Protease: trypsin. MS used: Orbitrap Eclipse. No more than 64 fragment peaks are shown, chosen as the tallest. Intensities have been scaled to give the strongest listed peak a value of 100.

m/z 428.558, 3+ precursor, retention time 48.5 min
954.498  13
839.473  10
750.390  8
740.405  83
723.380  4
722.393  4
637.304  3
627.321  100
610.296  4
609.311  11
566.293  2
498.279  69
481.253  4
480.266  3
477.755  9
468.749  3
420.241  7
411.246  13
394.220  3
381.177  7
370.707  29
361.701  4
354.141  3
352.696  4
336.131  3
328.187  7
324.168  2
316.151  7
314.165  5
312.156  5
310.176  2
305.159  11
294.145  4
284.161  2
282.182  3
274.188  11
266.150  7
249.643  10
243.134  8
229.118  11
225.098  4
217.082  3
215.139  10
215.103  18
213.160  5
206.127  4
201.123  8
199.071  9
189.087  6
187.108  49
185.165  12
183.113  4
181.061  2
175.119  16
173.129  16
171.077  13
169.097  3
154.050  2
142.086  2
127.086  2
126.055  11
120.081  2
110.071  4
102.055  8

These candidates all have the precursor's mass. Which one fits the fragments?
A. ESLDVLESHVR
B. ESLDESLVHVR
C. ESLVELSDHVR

Candidate A, ESLDVLESHVR.

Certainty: 0.99
Matched peaks: y1 175.119, y2 274.188, y3 411.246, y3²⁺ 206.127, y4 498.279, y4²⁺ 249.643, y5 627.321, y5²⁺ 314.165, y6 740.405, y6²⁺ 370.707, y7 839.473, y7²⁺ 420.241, y8 954.498, y8²⁺ 477.755, b2 217.082, y3-NH3 394.220, y4-H2O 480.266, y4-NH3 481.253, y5-H2O 609.311, y5-NH3 610.296, y5-H2O²⁺ 305.159, y6-H2O 722.393, y6-NH3 723.380, y6-H2O²⁺ 361.701, y8-H2O²⁺ 468.749, b2-H2O 199.071, b3-H2O 312.156, a1 102.055, a2 189.087, SL-CO internal 173.129, SL-H2O internal 183.113, VL-CO internal 185.165, DV-CO internal 187.108, SL internal 201.123, VL internal 213.160, DV internal 215.103, LE-CO internal 215.139, SH internal 225.098, LD internal 229.118, LE internal 243.134, SLD internal 316.151, SHV internal 324.168, LDV internal 328.187, ESH-H2O internal 336.131, ESH internal 354.141, imm. H 110.071